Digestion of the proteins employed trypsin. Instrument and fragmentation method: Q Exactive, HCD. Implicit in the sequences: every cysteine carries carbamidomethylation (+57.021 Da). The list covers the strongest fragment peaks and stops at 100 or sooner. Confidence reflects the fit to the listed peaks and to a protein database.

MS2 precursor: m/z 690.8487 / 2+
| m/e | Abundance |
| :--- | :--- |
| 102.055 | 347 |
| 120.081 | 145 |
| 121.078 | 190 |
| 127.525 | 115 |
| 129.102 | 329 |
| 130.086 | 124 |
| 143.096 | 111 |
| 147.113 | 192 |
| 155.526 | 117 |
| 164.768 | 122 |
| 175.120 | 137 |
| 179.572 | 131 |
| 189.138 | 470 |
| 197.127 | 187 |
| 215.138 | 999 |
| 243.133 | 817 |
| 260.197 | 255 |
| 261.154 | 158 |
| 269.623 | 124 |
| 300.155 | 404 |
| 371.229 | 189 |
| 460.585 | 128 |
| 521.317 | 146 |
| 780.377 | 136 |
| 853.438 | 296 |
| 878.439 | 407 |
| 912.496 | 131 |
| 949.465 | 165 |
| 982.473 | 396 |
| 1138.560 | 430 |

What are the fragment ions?
147.113 y1 +K, 260.197 y2 +I, 982.473 y8, 1138.560 y10 +GV, 243.133 b2 +LE, 300.155 b3 +G, 129.102 y1-H2O, 130.086 y1-NH3, 215.138 a2, 102.055 E immonium

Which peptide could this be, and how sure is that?
LEGVESYDIDIK (99%)

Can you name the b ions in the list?
b2 and b3.